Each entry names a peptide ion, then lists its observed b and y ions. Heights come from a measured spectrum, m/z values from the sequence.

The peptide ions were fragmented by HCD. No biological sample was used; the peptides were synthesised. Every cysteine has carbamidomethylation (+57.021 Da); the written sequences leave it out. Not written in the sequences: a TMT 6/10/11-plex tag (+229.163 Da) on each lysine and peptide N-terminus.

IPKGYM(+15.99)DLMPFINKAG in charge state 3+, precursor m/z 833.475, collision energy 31
mz 975.582 abund 999 = y7
mz 762.422 abund 839 = b9 2+
mz 640.360 abund 629 = b7 2+
mz 343.254 abund 519 = b1
mz 696.902 abund 509 = b8 2+
mz 1078.586 abund 320 = y15 2+
mz 488.295 abund 260 = y7 2+
mz 618.377 abund 240 = y4
mz 731.461 abund 170 = y5
mz 1106.623 abund 160 = y8
mz 1219.707 abund 160 = y9
mz 504.334 abund 80 = y3
mz 509.328 abund 80 = b5 2+
mz 582.846 abund 70 = b6 2+
mz 878.530 abund 70 = y6
mz 884.483 abund 60 = b11 2+
mz 1523.837 abund 60 = b9
mz 427.797 abund 40 = b4 2+
mz 941.025 abund 40 = b12 2+
mz 1334.734 abund 40 = y10
mz 399.286 abund 30 = b3 2+
mz 553.815 abund 30 = y8 2+

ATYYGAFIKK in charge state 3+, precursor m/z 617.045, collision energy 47
mz 301.207 abund 999 = b1
mz 376.276 abund 799 = y1
mz 402.255 abund 759 = b2
mz 565.318 abund 450 = b3
mz 785.403 abund 340 = b5
mz 856.440 abund 290 = b6
mz 728.382 abund 180 = b4
mz 1003.509 abund 170 = b7
mz 733.534 abund 130 = y2
mz 561.376 abund 80 = y6 2+
mz 1121.745 abund 70 = y6
mz 423.812 abund 50 = y3 2+
mz 497.347 abund 50 = y4 2+
mz 642.908 abund 50 = y7 2+
mz 367.270 abund 40 = y2 2+
mz 993.686 abund 40 = y4
mz 1116.593 abund 40 = b8
mz 724.439 abund 30 = y8 2+
mz 532.865 abund 20 = y5 2+
mz 1064.723 abund 20 = y5
mz 1284.808 abund 20 = y7
mz 737.429 abund 10 = b9 2+

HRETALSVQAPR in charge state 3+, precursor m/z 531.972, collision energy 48
mz 175.119 abund 999 = y1
mz 512.790 abund 958 = b7 2+
mz 657.368 abund 816 = y6
mz 272.172 abund 775 = y2
mz 471.267 abund 571 = y4
mz 469.274 abund 489 = b6 2+
mz 367.229 abund 428 = b1
mz 343.209 abund 347 = y3
mz 412.732 abund 347 = b5 2+
mz 570.336 abund 326 = y5
mz 377.214 abund 265 = b4 2+
mz 770.452 abund 265 = y7
mz 562.325 abund 245 = b8 2+
mz 262.169 abund 224 = b2 2+
mz 626.354 abund 224 = b9 2+
mz 841.489 abund 224 = y8
mz 326.690 abund 163 = b3 2+
mz 942.537 abund 163 = y9
mz 1071.579 abund 163 = y10
mz 184.118 abund 122 = b1 2+
mz 753.421 abund 122 = b4
mz 824.458 abund 122 = b5
mz 1024.574 abund 122 = b7
mz 172.108 abund 102 = y3 2+
mz 937.542 abund 82 = b6
mz 710.399 abund 61 = b11 2+
mz 1123.642 abund 61 = b8

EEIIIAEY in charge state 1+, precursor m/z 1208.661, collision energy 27
mz 827.508 abund 999 = b5
mz 714.424 abund 909 = b4
mz 898.545 abund 639 = b6
mz 1027.587 abund 629 = b7
mz 601.339 abund 460 = b3
mz 488.255 abund 180 = b2
mz 359.213 abund 50 = b1

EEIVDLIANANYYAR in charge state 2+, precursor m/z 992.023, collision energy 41
mz 488.255 abund 999 = b2
mz 815.435 abund 759 = b5
mz 359.213 abund 480 = b1
mz 175.119 abund 380 = y1
mz 601.339 abund 370 = b3
mz 928.519 abund 340 = b6
mz 1168.611 abund 280 = y10
mz 700.408 abund 140 = b4
mz 942.443 abund 110 = y8
mz 1041.603 abund 100 = b7
mz 572.283 abund 80 = y4
mz 1283.638 abund 80 = y11
mz 246.156 abund 70 = y2
mz 409.219 abund 70 = y3
mz 757.363 abund 70 = y6
mz 1055.527 abund 70 = y9
mz 686.326 abund 60 = y5
mz 871.406 abund 50 = y7
mz 1382.706 abund 50 = y12
mz 1112.640 abund 40 = b8
mz 1495.790 abund 30 = y13
mz 1226.683 abund 20 = b9
mz 1624.833 abund 10 = y14

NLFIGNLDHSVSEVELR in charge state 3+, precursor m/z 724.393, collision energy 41
mz 604.366 abund 999 = b3
mz 457.297 abund 719 = b2
mz 918.489 abund 599 = y8
mz 288.203 abund 549 = y2
mz 344.213 abund 400 = b1
mz 175.119 abund 370 = y1
mz 732.389 abund 360 = y6
mz 888.514 abund 360 = b6
mz 717.450 abund 330 = b4
mz 831.457 abund 320 = y7
mz 774.471 abund 300 = b5
mz 1116.625 abund 300 = b8
mz 1055.548 abund 230 = y9
mz 516.314 abund 180 = y4
mz 627.346 abund 120 = b9 2+
mz 1170.575 abund 90 = y10
mz 645.357 abund 70 = y5
mz 670.862 abund 70 = b10 2+
mz 1001.598 abund 70 = b7
mz 417.246 abund 50 = y3
mz 528.278 abund 40 = y9 2+
mz 1454.723 abund 30 = y13
mz 720.396 abund 20 = b11 2+
mz 763.912 abund 20 = b12 2+
mz 828.433 abund 10 = b13 2+
mz 1283.659 abund 10 = y11